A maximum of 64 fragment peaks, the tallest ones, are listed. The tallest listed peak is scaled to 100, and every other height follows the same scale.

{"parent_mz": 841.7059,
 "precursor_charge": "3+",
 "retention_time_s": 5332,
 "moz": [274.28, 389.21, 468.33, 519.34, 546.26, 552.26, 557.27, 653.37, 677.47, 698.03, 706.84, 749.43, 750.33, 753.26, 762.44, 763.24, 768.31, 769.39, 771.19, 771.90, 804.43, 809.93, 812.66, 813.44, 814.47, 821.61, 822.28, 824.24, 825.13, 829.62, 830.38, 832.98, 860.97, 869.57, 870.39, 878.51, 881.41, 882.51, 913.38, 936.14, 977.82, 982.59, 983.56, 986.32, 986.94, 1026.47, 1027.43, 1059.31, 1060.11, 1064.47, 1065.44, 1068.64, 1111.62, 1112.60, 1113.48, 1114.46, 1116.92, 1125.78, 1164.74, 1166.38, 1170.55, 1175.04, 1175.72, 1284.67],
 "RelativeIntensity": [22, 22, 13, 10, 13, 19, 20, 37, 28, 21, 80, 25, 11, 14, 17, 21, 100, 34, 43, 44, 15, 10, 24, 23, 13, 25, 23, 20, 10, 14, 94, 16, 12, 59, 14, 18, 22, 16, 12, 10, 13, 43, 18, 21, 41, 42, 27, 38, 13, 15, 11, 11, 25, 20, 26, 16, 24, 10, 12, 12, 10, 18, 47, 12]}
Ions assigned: 274.28 [y2+] | 389.21 [y3+] | 552.26 [y4+] | 653.37 [y5+] | 677.47 [y11++] | 706.84 [b10++] | 749.43 [y13++] | 753.26 [b4+] | 762.44 [b11-H2O++] | 768.31 [y6+] | 769.39 [y6+ 13C] | 771.19 [b11++] | 869.57 [b13-H2O++] | 878.51 [b13++] | 881.41 [y7+] | 882.51 [y7+ 13C] | 913.38 [b5+] | 936.14 [b14++] | 982.59 [y8+] | 983.56 [y8+ 13C] | 1026.47 [b6+] | 1027.43 [b6+ 13C] | 1059.31 [b16-H2O++] | 1111.62 [y9+] | 1112.60 [y9+ 13C] | 1113.48 [b7+] | 1114.46 [b7+ 13C] | 1125.78 [b17++] | 1170.55 [b8+] | 1175.04 [b18++] | 1284.67 [b9+]
Top candidate: [TMT6plex]-M[Oxidation]TC[Carbamidomethyl]DC[Carbamidomethyl]LSGNQETLDTYDVR
Confidence in the match: near certain
Molecular formula: C98[13C]4H164N27[15N]O40S3 | Monoisotopic mass: 2522.0926 Da | Precursor mass error: +1.3 ppm | Cleavages seen: 15 of 18 | Source protein: arginine--tRNA ligase (PAPYR_3916, A0ABQ8UKX4) | Position in protein: 309-327

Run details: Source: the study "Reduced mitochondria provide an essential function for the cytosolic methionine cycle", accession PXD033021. This sample is of Paratrimastix pyriformis origin. Conditions of this sample: material: cells; tmt channels: differential centrifugation subcellular fractions (LOPIT). Peptides were produced with trypsin as the protease. Spectra from Orbitrap Fusion, fragmentation method CID. Fragment tolerance: 0.5 m/z.